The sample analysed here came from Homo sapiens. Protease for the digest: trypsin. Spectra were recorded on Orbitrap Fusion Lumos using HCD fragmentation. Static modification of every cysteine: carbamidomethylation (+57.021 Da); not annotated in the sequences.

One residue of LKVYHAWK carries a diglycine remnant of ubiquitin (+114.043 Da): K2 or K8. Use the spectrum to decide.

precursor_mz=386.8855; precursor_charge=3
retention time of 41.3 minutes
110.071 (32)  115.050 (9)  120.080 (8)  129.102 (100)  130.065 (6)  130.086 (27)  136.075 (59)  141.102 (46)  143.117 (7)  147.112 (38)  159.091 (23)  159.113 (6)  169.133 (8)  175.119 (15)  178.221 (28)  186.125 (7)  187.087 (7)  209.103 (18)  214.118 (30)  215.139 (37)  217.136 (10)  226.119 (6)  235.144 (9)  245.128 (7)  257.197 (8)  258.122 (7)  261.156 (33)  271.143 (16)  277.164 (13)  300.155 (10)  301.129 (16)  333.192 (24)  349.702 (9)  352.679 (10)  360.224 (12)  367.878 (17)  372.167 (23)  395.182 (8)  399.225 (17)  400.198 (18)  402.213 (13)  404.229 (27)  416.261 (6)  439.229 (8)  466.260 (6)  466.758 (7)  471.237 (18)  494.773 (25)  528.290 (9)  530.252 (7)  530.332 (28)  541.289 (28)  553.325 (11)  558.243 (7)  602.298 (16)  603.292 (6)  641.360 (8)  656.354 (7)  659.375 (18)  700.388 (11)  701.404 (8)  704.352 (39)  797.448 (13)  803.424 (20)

Localized to K2: LK[GG]VYHAWK. With the modification on K2 there is a fit to y1 at 147.112, y4 at 541.289 and y5 at 704.352; with it on K8 there is not.

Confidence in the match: confident, 99%
Peak identities:
129.102 → y1-18
136.075 → immonium Y
704.352 → y5
147.112 → y1
110.071 → immonium H
541.289 → y4
130.086 → y1-17
404.229 → y3
333.192 → y2
159.091 → immonium W
372.167 → int(YHA)
803.424 → y6
400.198 → int(VYH)
471.237 → int(VYHA)
402.213 → y6^2
352.679 → y5^2
395.182 → int(HAW)
558.243 → int(YHAW)
Probable second peptide in the scan: LEGIVNK, 2+, precursor 386.73. Ions: y2 261.156, b3 300.155, y3 360.224, y5 530.332, y6 659.375